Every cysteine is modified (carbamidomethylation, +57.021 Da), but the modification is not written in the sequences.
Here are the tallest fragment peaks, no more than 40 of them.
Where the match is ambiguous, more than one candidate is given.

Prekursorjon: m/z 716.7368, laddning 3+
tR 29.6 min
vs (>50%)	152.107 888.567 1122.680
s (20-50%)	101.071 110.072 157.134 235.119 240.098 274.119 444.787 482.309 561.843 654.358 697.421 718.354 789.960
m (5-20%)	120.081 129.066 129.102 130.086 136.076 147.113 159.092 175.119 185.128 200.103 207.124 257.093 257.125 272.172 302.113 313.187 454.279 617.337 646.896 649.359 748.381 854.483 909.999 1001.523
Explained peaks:
* 101.071 = immonium Q
* 110.072 = immonium H
* 157.134 = a2
* 175.119 = y1
* 185.128 = b2
* 200.103 = int AQ
* 207.124 = int PH-CO
* 235.119 = int PH
* 257.125 = int QQ
* 272.172 = y2
* 313.187 = b3
* 444.787 = y7^2+
* 482.309 = y4
* 561.843 = y9^2+
* 646.896 = y11^2+
* 697.421 = y12^2+
* 789.960 = y14^2+
* 854.483 = y15^2+
* 888.567 = y7
* 909.999 = y16-NH3^2+
* 1122.680 = y9
Assignment: LAQQEGQTGLPHPK[+68.0262]IPLPR
Match confidence: very strong
Next best: nothing close
Elemental formula: C97H158N28O27; Theoretical neutral mass: 2147.1851 Da; Mass error: +1.6 ppm; Intensity explained: 55%; Cleavages seen: 11 of 18; From protein: Bifunctional protein PutA (putA, P09546); Protein positions: 591-609; Protein's organism: Escherichia coli; Observed mass: 2147.189 Da; Residues the ladder does not order: L1-A2, G6-Q7, G9-L10, P11-H12, P13-I15, P16-L17

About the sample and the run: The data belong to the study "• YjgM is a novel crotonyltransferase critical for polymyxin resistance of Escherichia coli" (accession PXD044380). Sample from Escherichia coli. Sample details: material: whole-cell protein; genotype: wild type; extract: crotonyl-lysine peptide enrichment. Proteins were cut into peptides with trypsin. Mass spectrometer Q Exactive, fragmentation HCD.